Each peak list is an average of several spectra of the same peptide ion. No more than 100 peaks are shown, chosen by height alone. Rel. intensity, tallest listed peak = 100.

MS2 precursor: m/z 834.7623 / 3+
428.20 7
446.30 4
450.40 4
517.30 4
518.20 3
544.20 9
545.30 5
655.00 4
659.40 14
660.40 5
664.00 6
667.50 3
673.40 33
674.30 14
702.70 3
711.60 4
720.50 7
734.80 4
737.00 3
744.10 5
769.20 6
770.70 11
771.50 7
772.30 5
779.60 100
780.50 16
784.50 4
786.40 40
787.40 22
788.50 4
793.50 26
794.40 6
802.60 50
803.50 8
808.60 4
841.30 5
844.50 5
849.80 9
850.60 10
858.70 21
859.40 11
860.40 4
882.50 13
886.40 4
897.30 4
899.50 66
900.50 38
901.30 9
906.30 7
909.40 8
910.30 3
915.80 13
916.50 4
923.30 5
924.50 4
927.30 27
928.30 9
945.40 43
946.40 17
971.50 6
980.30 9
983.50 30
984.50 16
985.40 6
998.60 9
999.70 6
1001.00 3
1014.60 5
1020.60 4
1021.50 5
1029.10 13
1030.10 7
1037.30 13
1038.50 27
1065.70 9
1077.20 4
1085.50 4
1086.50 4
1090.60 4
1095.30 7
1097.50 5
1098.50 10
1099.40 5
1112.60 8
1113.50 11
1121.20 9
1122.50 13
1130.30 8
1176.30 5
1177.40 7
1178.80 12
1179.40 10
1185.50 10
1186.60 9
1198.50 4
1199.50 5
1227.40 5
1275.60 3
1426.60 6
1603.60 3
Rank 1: GSVAIDDEGTPGQYNVLIENGILK (99%)
Formula: C109H176N28O39
Backbone bonds with an ion: 16 of 23
Protein match: Metalloprotease TldD (tldD, P0AGG8)
Position in protein: 307-330
Marked peaks: 544.20 y5, 673.40 y6, 786.40 y7, 899.50 y8, 998.60 y9, 1112.60 y10, 779.60 y14²⁺, 858.70 y16²⁺, 1038.50 y19²⁺, 1130.30 y21²⁺, 1179.40 y22²⁺, 428.20 b5, 844.50 b9, 945.40 b10, 802.60 b16²⁺, 859.40 b17²⁺, 915.80 b18²⁺, 1037.30 b20²⁺, 1065.70 b21²⁺, 1122.50 b22²⁺, 1178.80 b23²⁺, 882.50 y8-NH3, 1029.10 y19-H2O²⁺, 1121.20 y21-H2O²⁺, 927.30 b10-H2O, 793.50 b16-H2O²⁺, 980.30 b19²⁺ or y18²⁺, 674.30 y6 iso1, 900.50 y8 iso1, 928.30 b10-H2O iso1, 946.40 b10 iso1, 999.70 y9 iso1

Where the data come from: The sample was sourced from Escherichia coli. Fragmentation technique: CID. MS2 resolution: low (0.5 m/z tolerance).